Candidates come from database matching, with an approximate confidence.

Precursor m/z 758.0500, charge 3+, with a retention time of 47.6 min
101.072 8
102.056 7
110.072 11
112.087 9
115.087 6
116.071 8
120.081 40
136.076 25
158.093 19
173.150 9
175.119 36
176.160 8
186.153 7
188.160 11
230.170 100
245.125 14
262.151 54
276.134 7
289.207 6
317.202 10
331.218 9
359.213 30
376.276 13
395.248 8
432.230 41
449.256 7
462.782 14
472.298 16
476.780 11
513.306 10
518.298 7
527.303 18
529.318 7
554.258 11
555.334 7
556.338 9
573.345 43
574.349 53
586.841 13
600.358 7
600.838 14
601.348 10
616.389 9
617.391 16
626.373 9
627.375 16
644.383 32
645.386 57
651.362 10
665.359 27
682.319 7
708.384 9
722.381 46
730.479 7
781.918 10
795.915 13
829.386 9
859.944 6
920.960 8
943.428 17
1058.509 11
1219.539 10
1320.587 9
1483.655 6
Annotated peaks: 101.07 (imm(Q)), 102.06 (imm(E)), 112.09 (imm(R-17)), 120.08 (imm(F)), 136.08 (imm(Y)), 158.09 (y1-17), 175.12 (y1), 230.17 (cleaved tag), 245.13 (y2-17), 262.15 (y2), 276.13 (int(FQ)), 289.21 (a1), 317.20 (b1), 395.25 (b3(2+)), 432.23 (b2), 476.78 (b4(2+)), 518.30 (b5-18(2+)), 527.30 (b5(2+)), 554.26 (y4), 600.84 (b6(2+)), 665.36 (b7(2+)), 682.32 (y5), 722.38 (b8(2+)), 795.92 (b9(2+)), 829.39 (y6), 859.94 (b10(2+)), 920.96 (y12(2+)), 943.43 (y7), 1219.54 (y9), 1320.59 (y10), 1483.66 (y11)
Ranked matches:
* [TMT6plex]-SDK[TMT6plex]YTFENFQYESR: 99%
Elemental formula: C97[13C]8H152N22[15N]2O32; Theoretical neutral mass: 2271.1214 Da; Precursor error: +3.0 ppm; Explained intensity: 55%; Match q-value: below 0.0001; From protein: Myozenin-2 (Myoz2, Q9JJW5); Species: Mus musculus

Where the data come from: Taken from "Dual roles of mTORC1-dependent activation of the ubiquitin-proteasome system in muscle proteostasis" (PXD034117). Source species: Mus musculus. Protease for the digest: trypsin. The experiment used Q Exactive HF as its mass spectrometer.